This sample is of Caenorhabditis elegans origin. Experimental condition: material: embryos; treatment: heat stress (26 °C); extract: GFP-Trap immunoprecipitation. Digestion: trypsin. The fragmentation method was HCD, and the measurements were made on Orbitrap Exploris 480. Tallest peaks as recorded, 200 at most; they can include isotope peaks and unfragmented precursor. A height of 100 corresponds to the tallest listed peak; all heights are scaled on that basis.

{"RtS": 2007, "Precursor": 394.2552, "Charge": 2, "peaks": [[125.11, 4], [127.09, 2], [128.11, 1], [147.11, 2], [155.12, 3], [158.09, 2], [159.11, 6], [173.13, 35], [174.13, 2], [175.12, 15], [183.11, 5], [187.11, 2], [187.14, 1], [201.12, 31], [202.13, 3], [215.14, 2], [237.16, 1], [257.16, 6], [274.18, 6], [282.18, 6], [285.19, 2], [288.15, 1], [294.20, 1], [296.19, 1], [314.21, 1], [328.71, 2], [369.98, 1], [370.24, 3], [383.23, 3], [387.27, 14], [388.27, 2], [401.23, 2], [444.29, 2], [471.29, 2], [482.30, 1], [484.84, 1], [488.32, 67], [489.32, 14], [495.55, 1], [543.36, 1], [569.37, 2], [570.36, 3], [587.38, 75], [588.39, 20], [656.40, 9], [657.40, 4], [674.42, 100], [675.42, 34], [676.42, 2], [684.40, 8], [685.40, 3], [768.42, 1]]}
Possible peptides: {"LSVTLVR": 0.99}
Modifications: none | Elemental formula: C35H66N10O10 | Theoretical neutral mass: 786.4963 Da | Mass error: -0.6 ppm | Backbone bonds with an ion: 6 of 6 | Protein: Probable clathrin heavy chain 1 (chc-1, P34574) | Position in protein: 1229-1235 | Taxon: Caenorhabditis elegans
Peak identities: 158.09 -> y1-NH3, 159.11 -> internal SV-CO, 173.13 -> a2, 174.13 -> a2 13C, 175.12 -> y1, 183.11 -> b2-H2O, 187.11 -> internal SV, 187.14 -> internal TL-CO, 201.12 -> b2, 202.13 -> b2 13C, 215.14 -> internal TL, 257.16 -> y2-NH3, 274.18 -> y2, 282.18 -> b3-H2O, 285.19 -> y5-H2O++, 294.20 -> y5++, 296.19 -> internal VTL-H2O, 314.21 -> internal VTL, 328.71 -> y6-H2O++, 370.24 -> y3-NH3, 383.23 -> b4-H2O, 387.27 -> y3, 388.27 -> y3 13C, 401.23 -> b4, 471.29 -> y4-NH3, 488.32 -> y4, 489.32 -> y4 13C, 569.37 -> y5-H2O, 587.38 -> y5, 588.39 -> y5 13C, 656.40 -> y6-H2O, 657.40 -> y6-H2O 13C, 674.42 -> y6, 675.42 -> y6 13C, 676.42 -> y6 13C2